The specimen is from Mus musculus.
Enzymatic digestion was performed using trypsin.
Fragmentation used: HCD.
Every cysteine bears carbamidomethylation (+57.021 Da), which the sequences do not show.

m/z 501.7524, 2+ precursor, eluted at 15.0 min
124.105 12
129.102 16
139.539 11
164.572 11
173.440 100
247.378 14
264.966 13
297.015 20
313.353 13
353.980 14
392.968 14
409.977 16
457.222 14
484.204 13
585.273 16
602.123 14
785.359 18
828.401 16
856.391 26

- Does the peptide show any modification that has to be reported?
  The answer is no.

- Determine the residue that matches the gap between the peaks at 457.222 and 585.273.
  The gap equals 128.051 and corresponds to glutamine (Q), which has a residue mass of 128.059.

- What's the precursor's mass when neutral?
  By the relation M = (m/z − 1.00728) × 2, M is 1001.490 Da.

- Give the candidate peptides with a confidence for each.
  RGNEQEAAK (confidence 0.95)

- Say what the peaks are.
    129.10 y1-H2O
  457.22 b4
  585.27 b5
  785.36 b7
  828.40 y8-H2O
  856.39 b8

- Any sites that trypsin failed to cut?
  The enzyme failed to cut after R1, giving a count of 1.

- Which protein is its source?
  Thyroid hormone receptor-associated protein 3 (Thrap3, Q569Z6), residues 657 to 665.